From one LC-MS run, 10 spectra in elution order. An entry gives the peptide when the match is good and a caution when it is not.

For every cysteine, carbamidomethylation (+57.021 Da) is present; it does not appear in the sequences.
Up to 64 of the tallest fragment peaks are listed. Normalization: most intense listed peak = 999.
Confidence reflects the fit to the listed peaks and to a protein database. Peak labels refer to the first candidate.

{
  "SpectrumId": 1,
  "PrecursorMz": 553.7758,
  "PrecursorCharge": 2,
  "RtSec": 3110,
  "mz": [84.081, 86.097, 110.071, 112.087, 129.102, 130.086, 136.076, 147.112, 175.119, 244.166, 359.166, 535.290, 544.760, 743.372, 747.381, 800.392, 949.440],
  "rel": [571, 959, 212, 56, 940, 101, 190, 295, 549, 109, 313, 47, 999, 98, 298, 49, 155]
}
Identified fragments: immonium L/I 86.097, immonium R-NH3 112.087, y1 175.119, b3 359.166, precursor-NH3^2+ 544.760, b7 743.372, y7 747.381, b8 800.392, y9 949.440
Possible identities:
1. RSDEALAGMR picked at isotope +1 [very high, 99%]
PTMs: none

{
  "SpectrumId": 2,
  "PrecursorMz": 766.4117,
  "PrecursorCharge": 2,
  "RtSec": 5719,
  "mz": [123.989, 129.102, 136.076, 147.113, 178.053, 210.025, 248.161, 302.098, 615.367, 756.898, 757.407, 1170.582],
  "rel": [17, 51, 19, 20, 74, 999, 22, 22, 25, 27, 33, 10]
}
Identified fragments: y1-H2O 129.102, y1 147.113, y2 248.161, b3 302.098, y10^2+ 615.367, precursor-H2O^2+ 756.898, b10 1170.582
Possible identities:
1. GEDVEKLRQDLTK picked at isotope +1 [high, 90%]
PTMs: none

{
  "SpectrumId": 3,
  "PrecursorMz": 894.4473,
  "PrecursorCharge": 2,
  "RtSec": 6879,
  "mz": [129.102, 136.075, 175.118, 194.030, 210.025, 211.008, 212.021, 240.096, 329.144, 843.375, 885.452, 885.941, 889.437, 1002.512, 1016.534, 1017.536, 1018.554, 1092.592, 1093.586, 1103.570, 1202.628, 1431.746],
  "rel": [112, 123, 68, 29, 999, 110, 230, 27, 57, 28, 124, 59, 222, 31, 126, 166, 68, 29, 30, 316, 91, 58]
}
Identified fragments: y1 175.118, b3 329.144, y8 889.437, y9 1002.512, y10 1103.570, y11 1202.628
Possible identities:
1. QAEQQVTLSGDVQLDR picked at isotope +1 [high, 85%]
2. other [very low, 15%]
PTMs: none

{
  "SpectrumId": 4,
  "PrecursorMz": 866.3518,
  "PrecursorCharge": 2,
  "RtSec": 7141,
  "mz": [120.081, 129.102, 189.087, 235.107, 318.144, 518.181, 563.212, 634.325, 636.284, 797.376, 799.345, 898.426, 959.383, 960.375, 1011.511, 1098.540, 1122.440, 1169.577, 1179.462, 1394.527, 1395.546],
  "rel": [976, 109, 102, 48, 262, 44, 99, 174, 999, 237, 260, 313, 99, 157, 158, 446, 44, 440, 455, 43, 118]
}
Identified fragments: immonium F 120.081, y1-H2O 129.102, b2 189.087, int. SF 235.107, b3-H2O 318.144, y5 636.284, y6 799.345, y7 959.383, y8 1122.440, y9 1179.462
Possible identities:
1. TSFSQGYCYPCMTK picked at isotope +2 [moderate, 70%]
2. TSFSQ(deam)GYCYPCMTK picked at isotope +1 [very low, 25%]
The extra dalton could be deamidation or an isotope peak.

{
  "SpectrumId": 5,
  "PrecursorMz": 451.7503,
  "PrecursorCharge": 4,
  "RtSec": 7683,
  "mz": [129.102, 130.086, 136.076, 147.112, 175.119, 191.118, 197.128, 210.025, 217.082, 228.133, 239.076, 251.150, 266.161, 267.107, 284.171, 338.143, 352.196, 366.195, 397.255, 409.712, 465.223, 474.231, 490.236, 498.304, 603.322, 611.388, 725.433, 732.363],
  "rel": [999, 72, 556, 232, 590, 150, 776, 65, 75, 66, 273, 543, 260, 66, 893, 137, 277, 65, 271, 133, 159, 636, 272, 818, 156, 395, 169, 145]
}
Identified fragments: y1-H2O 129.102, y1-NH3 130.086, y1 147.112, int. ES 217.082, int. LN 228.133, int. HL 251.150, y2-H2O 266.161, y2 284.171, y9^3+ 352.196, b6-H2O^2+ 366.195, y3 397.255, b7-H2O^2+ 409.712, b8-H2O^2+ 474.231, b4-NH3 490.236, y4 498.304, b5-NH3 603.322, y5 611.388, y6 725.433, b6-NH3 732.363
Possible identities:
1. QLQHLESELNLTIHK picked at isotope +1 [very high, 99%]
PTMs: none

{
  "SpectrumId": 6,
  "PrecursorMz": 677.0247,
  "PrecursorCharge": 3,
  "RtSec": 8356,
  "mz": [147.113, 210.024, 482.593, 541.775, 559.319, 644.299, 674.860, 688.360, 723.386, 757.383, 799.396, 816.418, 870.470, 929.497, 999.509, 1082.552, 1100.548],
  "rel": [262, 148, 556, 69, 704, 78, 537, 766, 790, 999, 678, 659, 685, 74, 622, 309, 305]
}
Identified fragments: y1 147.113, b10-H2O^2+ 541.775, y5 559.319, b6 644.299, y6 688.360, b7 757.383, y7-NH3 799.396, y7 816.418, b8 870.470, y8 929.497, b9 999.509, b10-H2O 1082.552, b10 1100.548
Possible identities:
1. SAEREALLETLQEGQQVK [very high, 99%]
PTMs: none
Peptide ends: one end was not made by the enzyme

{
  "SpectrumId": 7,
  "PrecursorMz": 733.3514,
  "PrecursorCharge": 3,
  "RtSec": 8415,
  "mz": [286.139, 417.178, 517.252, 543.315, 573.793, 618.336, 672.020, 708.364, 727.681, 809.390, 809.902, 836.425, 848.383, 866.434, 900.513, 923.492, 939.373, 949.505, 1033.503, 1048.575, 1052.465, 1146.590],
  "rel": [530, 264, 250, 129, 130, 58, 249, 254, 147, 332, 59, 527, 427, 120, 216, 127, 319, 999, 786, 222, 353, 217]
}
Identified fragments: int. DGI 286.139, y9^2+ 517.252, y10^2+ 573.793, y5 618.336, precursor-NH3^3+ 727.681, y15^2+ 809.390, y7 848.383, b9 939.373, y9 1033.503, b10 1052.465, y10 1146.590
Possible identities:
1. NTDHLN(deam)ADGIIGKDDTWGVR [moderate, 75%]
2. N(deam)TDHLNADGIIGKDDTWGVR [very low, 5%]
3. other [very low, 20%]
The fragments leave the site open.

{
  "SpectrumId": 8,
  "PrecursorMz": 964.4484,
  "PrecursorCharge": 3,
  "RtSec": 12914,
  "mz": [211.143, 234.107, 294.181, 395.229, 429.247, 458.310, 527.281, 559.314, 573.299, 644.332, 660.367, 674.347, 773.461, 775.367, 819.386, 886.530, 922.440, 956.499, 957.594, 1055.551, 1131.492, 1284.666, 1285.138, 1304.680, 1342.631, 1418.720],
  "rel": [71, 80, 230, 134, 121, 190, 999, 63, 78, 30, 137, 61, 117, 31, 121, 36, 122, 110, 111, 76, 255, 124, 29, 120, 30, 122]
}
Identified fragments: y5 429.247, y7 573.299, y8 644.332, y9 775.367, y10 922.440, y14 1304.680
Possible identities:
1. ELTCIETYPADEYPVSVFMAGSPGAGK picked at isotope +2 [low, 60%]
2. other [low, 40%]

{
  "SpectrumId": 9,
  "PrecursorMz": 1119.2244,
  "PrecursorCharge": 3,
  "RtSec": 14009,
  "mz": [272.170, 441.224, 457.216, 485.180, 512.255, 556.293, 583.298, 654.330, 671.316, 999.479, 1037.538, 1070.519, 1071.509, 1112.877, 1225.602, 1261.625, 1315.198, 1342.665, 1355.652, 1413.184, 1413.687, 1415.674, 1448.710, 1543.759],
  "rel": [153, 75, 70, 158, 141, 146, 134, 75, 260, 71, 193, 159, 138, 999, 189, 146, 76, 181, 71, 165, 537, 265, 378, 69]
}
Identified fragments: y2 272.170, b4 441.224, b5 512.255, b6 583.298, b7 654.330, y13 1415.674, y14 1543.759
Possible identities:
1. FVGHAAAYAYLAM(ox)QDAIKDAGLTEEQVSNPR picked at isotope +3 [low, 60%]
2. other [low, 40%]

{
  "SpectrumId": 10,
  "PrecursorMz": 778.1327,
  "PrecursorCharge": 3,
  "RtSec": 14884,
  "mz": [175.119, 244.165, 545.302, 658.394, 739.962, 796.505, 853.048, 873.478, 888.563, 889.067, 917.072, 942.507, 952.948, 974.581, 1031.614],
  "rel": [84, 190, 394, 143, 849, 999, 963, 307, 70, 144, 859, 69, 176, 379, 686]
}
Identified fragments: y1 175.119, y14^2+ 739.962, y15^2+ 796.505, y16^2+ 853.048, y17^2+ 888.563, y17^2+ isotope 889.067, y18^2+ 917.072, y19^2+ 974.581, y20^2+ 1031.614
Possible identities:
1. LGVNDGALLSLNVAGVALRLPLR picked at isotope +1 [high, 90%]
PTMs: none

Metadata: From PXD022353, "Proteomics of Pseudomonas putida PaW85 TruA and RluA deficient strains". The material is from Pseudomonas putida KT2440. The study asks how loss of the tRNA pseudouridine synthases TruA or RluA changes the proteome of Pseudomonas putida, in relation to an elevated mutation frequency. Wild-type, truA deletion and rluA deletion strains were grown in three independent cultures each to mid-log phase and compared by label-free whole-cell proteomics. Recorded for this sample: strain: PaW85 (KT2440 isogenic); material: whole cells; genotype: wild type; medium: M9 glucose + casamino acids; time: mid-log phase. Peptides were generated by digestion with trypsin. The experiment used LTQ Orbitrap XL as its mass spectrometer.